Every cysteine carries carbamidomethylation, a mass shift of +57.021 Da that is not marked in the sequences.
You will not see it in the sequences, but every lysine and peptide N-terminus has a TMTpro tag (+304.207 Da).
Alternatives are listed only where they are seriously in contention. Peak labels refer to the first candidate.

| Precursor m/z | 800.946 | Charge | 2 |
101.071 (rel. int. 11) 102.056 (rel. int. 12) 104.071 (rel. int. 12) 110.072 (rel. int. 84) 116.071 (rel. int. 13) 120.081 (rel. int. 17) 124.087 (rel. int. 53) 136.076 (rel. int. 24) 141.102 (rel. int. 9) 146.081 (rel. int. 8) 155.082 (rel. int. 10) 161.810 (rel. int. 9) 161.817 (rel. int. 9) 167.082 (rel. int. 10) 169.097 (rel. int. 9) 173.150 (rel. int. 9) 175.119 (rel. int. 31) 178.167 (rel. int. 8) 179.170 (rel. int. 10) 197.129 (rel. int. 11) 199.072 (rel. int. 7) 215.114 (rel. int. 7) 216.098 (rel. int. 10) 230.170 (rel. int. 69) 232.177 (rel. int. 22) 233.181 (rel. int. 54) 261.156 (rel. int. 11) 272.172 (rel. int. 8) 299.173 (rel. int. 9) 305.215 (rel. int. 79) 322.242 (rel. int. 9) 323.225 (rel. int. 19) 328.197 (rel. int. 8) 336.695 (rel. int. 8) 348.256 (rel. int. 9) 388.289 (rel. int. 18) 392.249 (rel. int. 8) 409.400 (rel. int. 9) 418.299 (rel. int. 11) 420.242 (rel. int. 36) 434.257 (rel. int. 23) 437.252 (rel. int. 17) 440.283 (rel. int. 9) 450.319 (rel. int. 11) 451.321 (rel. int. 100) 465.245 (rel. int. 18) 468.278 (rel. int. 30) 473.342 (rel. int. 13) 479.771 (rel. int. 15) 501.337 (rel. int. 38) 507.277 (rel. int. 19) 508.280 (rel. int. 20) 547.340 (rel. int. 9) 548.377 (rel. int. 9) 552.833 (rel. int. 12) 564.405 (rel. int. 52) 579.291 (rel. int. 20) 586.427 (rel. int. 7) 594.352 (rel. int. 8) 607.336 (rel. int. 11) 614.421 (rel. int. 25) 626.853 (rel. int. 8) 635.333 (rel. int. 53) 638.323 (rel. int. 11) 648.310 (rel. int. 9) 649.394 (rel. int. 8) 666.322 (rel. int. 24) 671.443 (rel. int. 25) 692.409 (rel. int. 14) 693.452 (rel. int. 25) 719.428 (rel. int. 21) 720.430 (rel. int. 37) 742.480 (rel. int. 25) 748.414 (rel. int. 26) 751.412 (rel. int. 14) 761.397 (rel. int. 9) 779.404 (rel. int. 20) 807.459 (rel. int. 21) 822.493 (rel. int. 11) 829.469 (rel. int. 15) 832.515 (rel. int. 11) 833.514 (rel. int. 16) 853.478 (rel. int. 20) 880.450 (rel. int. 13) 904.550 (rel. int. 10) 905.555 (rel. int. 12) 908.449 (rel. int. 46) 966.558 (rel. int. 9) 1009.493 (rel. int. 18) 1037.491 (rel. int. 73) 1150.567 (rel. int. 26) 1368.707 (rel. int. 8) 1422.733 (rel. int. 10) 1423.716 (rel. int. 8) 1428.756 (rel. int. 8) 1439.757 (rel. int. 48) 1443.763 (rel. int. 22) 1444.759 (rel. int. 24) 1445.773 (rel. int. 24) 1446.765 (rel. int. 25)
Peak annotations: {"imm Q": 101.07, "imm E": 102.06, "intact tag": 305.22, "a1": 392.25, "b1": 420.24, "y1": 451.32, "b2": 507.28, "y2": 564.41, "a3": 607.34, "b3": 635.33, "y3": 693.45, "b4": 748.41, "y4": 853.48, "a5": 880.45, "b5": 908.45, "y5": 966.56, "a6": 1009.49, "b6": 1037.49, "b7": 1150.57}
Possible sequences:
  DSQICELK [probable, 95%]
Modified residues: only the fixed ones; Formula: C56[13C]14H119N13[15N]4O22S; Theoretical neutral mass: 1599.8787 Da; Explained intensity: 31%; Bond coverage: 7 of 7; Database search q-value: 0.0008; Residues the ladder does not order: none

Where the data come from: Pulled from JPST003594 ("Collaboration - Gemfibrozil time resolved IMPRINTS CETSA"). The analysed material came from Homo sapiens. Time-resolved IMPRINTS-CETSA (thermal shift proteomics) study of PC3 prostate cancer cells treated with 1 mM gemfibrozil, to find proteins whose thermal stability changes over time after treatment. DMSO control and four treatment times (30 min, 2 h, 6 h, 12 h) in three biological replicates were TMT16-multiplexed per heating temperature and fractionated before LC-MS. Recorded for this sample: strain: PC3; fraction: 7. The peptides result from digestion with trypsin. Peptides were fragmented with HCD and the spectra were recorded on Q Exactive.